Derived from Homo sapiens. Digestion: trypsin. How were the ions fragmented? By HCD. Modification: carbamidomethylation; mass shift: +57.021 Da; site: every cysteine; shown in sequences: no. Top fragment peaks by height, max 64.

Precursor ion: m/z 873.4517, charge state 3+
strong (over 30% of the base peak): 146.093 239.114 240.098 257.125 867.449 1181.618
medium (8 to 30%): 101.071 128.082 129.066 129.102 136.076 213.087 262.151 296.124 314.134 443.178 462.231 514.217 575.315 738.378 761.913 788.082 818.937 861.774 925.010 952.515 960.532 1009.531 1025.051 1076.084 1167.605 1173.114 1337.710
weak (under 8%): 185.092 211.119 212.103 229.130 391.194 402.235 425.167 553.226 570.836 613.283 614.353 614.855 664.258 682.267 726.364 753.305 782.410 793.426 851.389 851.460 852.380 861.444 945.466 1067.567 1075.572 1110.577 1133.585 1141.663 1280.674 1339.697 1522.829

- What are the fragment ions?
  * 262.151 = y2 +SR
* 391.194 = y3 +E
* 462.231 = y4 +A
* 575.315 = y5 +I
* 738.378 = y6 +Y
* 851.460 = y7 +L
* 952.515 = y8 +T
* 1009.531 = y9 +G
* 1110.577 = y10 +T
* 1167.605 = y11 +G
* 1280.674 = y12 +L
* 1337.710 = y13 +G
* 1522.829 = y15 +GK
* 761.913 = y15++
* 818.937 = y16++ +N
* 925.010 = y18++ +VL
* 960.532 = y19++ +A
* 1025.051 = y20++ +E
* 1075.572 = y21++ +T
* 1181.618 = y23++ +PD
* 788.082 = y23+++
* 257.125 = b2 +QQ
* 1173.114 = y23-NH3++
* 239.114 = b2-H2O
* 240.098 = b2-NH3
* 553.226 = b5-NH3
* 682.267 = b6-NH3
* 753.305 = b7-NH3
* 851.389 = b8-H2O
* 852.380 = b8-NH3
* 101.071 = a1
* 229.130 = a2
* 867.449 = prec-H2O+++
* 185.092 = int PD-CO
* 213.087 = int PD
* 296.124 = int PDT-H2O
* 314.134 = int PDT
* 443.178 = int PDTE
* 514.217 = int PDTEA
* 613.283 = int PDTEAV
* 136.076 = immonium Y

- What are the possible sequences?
  #1 QQPDTEAVLNGKGLGTGTLYIAESR, very strong